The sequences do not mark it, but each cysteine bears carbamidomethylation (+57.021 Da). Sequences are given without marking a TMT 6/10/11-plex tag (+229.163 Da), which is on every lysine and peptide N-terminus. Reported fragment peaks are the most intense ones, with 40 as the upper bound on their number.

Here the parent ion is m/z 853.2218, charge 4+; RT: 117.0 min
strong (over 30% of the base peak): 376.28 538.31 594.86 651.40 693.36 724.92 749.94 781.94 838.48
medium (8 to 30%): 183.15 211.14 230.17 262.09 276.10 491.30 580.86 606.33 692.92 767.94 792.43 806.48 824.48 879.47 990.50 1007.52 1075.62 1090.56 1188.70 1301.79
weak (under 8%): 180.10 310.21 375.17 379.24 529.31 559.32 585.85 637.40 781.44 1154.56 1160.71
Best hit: KGEQSSIIM[Oxidation]NIPLVSAIM[Oxidation]QSVSDDK (very high)
Molecular formula: C138[13C]12H256N33[15N]3O48S2; Cleavages seen: 14 of 24; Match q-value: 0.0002; Protein: IMP dehydrogenase (Dhaf_3214, B8G1I1); Location: 42-66; Measured neutral mass: 3408.858 Da; Order not shown by the fragments: K1-S6, P12-I17
Peak annotations: 781.94 [b10(2+)] | 651.40 [b8(2+)] | 594.86 [b7(2+)] | 724.92 [b9(2+)] | 838.48 [b11(2+)] | 693.36 [y4] | 538.31 [b6(2+)] | 376.28 [y1] | 879.47 [y6] | 491.30 [y2] | 792.43 [y5] | 211.14 [int. IP] | 183.15 [int. IP-CO] | 230.17 [intact tag] | 1090.56 [y8-CH4SO] | 1188.70 [b7] | 1007.52 [y7] | 606.33 [y3] | 1301.79 [b8] | 262.09 [int. M[Oxidation]N] | 990.50 [y7-NH3] | 1075.62 [b6] | 276.10 [int. M[Oxidation]Q] | 375.17 [int. IM[Oxidation]N] | 585.85 [b7-H2O(2+)] | 1154.56 [y8] | 529.31 [b6-H2O(2+)] | 310.21 [int. PLV] | 1160.71 [a7]

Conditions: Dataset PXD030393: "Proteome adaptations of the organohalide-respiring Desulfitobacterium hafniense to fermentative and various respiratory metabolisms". Taxon: Desulfitobacterium hafniense DCB-2. Digestion: trypsin. Fragmentation by HCD; spectra measured on Orbitrap Fusion Lumos.